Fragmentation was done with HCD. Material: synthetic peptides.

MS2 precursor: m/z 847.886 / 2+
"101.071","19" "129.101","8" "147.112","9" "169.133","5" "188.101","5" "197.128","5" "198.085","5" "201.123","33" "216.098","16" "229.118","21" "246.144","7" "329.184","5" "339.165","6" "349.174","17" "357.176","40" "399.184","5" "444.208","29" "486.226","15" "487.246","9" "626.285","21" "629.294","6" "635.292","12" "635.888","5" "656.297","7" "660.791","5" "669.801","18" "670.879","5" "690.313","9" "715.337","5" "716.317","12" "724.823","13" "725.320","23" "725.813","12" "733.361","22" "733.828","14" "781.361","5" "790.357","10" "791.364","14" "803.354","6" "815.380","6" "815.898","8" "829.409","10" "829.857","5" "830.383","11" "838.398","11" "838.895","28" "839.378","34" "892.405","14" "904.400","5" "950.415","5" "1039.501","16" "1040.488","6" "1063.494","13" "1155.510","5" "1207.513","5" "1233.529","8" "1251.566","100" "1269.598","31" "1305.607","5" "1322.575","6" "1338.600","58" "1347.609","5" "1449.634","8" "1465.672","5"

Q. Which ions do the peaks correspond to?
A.
| m/z | ion |
|---|---|
| 1251.566 | y11 |
| 1338.600 | y12 |
| 357.176 | b3 |
| 839.378 | precursor-NH3 2+ |
| 201.123 | a2 |
| 444.208 | b4 |
| 838.895 | precursor-H2O 2+ |
| 725.320 | y13-NH3 2+ |
| 229.118 | b2 |
| 626.285 | y11 2+ |
| 101.071 | Imm-Q |
| 669.801 | y12 2+ |
| 349.174 | y3 |
| 216.098 | int. QS |
| 1039.501 | y9 |
| 486.226 | y4 |
| 892.405 | y8 |
| 733.828 | y13 2+ |
| 791.364 | y7 |
| 724.823 | y13-H2O 2+ |
| 790.357 | y14 2+ |
| 147.112 | y1 |
| 690.313 | y6 |
| 1233.529 | y11-H2O |
| 129.101 | y1-H2O |
| 1449.634 | y13-NH3 |
| 656.297 | b6 |
| 803.354 | b7 |
| 339.165 | b3-H2O |
| 329.184 | a3 |
| 198.085 | int. QS-H2O |
| 904.400 | b8 |
| 660.791 | y12-H2O 2+ |
| 188.101 | int. QS-CO |
| 781.361 | y14-H2O 2+ |

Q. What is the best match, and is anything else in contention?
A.
1. DLQSPDFTTGFHSDK: 99%